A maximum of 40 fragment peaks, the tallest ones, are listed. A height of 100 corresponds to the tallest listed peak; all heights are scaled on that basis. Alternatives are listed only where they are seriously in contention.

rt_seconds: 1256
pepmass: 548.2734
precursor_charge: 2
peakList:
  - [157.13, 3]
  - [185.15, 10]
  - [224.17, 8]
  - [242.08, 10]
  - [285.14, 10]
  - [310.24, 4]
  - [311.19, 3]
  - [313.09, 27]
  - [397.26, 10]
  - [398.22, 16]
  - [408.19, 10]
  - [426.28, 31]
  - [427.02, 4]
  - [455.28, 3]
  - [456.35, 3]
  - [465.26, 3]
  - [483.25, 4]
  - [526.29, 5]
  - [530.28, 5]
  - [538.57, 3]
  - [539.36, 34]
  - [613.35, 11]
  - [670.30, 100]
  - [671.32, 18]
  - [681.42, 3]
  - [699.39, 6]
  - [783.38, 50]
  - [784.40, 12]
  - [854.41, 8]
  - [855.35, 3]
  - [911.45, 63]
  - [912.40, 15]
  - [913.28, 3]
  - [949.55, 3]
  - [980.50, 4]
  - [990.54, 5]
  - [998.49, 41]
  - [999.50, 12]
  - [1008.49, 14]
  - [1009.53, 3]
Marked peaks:
| m/z | ion |
|---|---|
| 310.24 | y(2)+ |
| 397.26 | y(3)+ |
| 526.29 | y(4)+ |
| 613.35 | y(5)+ |
| 670.30 | y(6)+ |
| 783.38 | y(7)+ |
| 854.41 | y(8)+ |
| 911.45 | y(9)+ |
| 456.35 | y(9)++ |
| 998.49 | y(10)+ |
| 185.15 | b(2)+ |
| 242.08 | b(3)+ |
| 313.09 | b(4)+ |
| 426.28 | b(5)+ |
| 483.25 | b(6)+ |
| 699.39 | b(8)+ |
| 949.55 | b(10)+ |
| 980.50 | y(10)-H2O+ |
| 224.17 | b(3)-H2O+ |
| 408.19 | b(5)-H2O+ |
| 465.26 | b(6)-H2O+ |
| 681.42 | b(8)-H2O+ |
| 157.13 | a(2)+ |
| 285.14 | a(4)+ |
| 398.22 | a(5)+ |
| 455.28 | a(6)+ |
| 539.36 | prec-H2O++ |
| 671.32 | y(6)+ isotope |
| 784.40 | y(7)+ isotope |
| 855.35 | y(8)+ isotope |
| 912.40 | y(9)+ isotope |
| 999.50 | y(10)+ isotope |
Peptide: PSGALGSESYK
P(correct): 99%
PTMs: none
Chemical formula: C47H74N12O18
Calculated monoisotopic mass: 1094.5244 Da
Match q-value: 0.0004
Neutral mass: 1094.532 Da
Order not fixed by the main ion series: none

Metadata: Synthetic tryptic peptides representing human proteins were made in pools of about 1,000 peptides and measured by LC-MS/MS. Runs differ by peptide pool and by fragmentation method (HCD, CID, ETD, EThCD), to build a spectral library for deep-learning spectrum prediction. Experimental condition: run type: standard; material: synthetic tryptic peptide pool. Tandem mass spectra were obtained on Orbitrap Fusion ETD by means of CID fragmentation. The fragment scans are low resolution (about ±0.5 m/z). No biological sample was used; the peptides were synthesised.